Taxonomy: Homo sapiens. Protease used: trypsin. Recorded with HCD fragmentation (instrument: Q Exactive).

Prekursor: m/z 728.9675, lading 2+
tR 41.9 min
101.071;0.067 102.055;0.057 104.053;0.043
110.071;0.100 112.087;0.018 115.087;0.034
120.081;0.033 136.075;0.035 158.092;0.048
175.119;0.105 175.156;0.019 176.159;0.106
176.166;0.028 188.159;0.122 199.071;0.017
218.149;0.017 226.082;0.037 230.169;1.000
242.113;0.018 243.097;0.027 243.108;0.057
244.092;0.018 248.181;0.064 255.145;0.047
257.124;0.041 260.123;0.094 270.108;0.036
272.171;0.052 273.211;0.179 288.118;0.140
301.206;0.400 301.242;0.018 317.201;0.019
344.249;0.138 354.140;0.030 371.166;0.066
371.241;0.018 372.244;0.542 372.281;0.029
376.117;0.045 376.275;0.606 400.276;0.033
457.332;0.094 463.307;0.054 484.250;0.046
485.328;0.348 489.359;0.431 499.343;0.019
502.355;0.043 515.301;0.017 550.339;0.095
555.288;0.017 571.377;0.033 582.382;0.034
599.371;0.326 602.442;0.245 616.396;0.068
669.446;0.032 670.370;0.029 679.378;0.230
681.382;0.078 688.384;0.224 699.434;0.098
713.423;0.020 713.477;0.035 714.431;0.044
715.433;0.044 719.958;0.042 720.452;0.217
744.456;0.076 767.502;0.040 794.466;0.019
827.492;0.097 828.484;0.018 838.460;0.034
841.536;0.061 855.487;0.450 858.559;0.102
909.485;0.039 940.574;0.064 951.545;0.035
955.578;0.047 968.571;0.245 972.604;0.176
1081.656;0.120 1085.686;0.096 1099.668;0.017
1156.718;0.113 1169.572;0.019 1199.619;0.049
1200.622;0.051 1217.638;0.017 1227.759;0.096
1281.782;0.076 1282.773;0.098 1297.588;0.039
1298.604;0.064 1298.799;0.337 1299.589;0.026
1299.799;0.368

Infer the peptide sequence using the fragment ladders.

The 2+ precursor ion, m/z 728.9675, has neutral mass 1455.920 Da.

Start at 19.018 (water plus a proton) and follow the y series from the C-terminus:
y1 376.275: +357.257 = K(+229.16)
y2 489.359: +113.084 = L/I
y3 602.442: +113.083 = L/I
y5 858.559: +256.117 = tentatively Q + Q
y6 972.604: +114.045 = N
y7 1085.686: +113.082 = L/I
y8 1156.718: +71.032 = A
Final y -> MH+: 300.21 = A with the terminal +229.16

The b series goes from the N-terminus, and its starting value is a proton (1.007):
b1 301.206: +300.199 = A with the terminal +229.16
b2 372.244: +71.038 = A
b3 485.328: +113.084 = L/I
b4 599.371: +114.043 = N
b6 855.487: +256.116 = tentatively Q + Q
b7 968.571: +113.084 = L/I
b8 1081.656: +113.085 = L/I
Going from the last b ion to the whole peptide (MH+ minus water): 357.26 = K(+229.16)

These steps get as far as [TMT6plex]-AALN[256.116 Da]LLK[TMT6plex], leaving the gaps open. L = Leu or Ile.

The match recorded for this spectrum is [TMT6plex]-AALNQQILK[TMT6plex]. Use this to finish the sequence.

The gap of 256.116 is QQ, calculated 256.117.
The peptide's calculated mass is 1455.918 Da.

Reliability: 0.99
Assigned peaks: 101.071 = immonium Q, 230.169 = cleaved tag, 243.108 = int NQ, 257.124 = int QQ, 273.211 = a1, 301.206 = b1, 344.249 = a2, 371.166 = int NQQ, 372.244 = b2, 376.275 = y1, 457.332 = a3, 484.250 = int LNQQ, 485.328 = b3, 489.359 = y2, 571.377 = a4, 599.371 = b4, 602.442 = y3, 713.477 = y4-NH3, 719.958 = parent-H2O(2+), 720.452 = parent-NH3(2+), 827.492 = a6, 838.460 = b6-NH3, 841.536 = y5-NH3, 855.487 = b6, 858.559 = y5, 940.574 = a7, 951.545 = b7-NH3, 955.578 = y6-NH3, 968.571 = b7, 972.604 = y6, 1081.656 = b8, 1085.686 = y7, 1156.718 = y8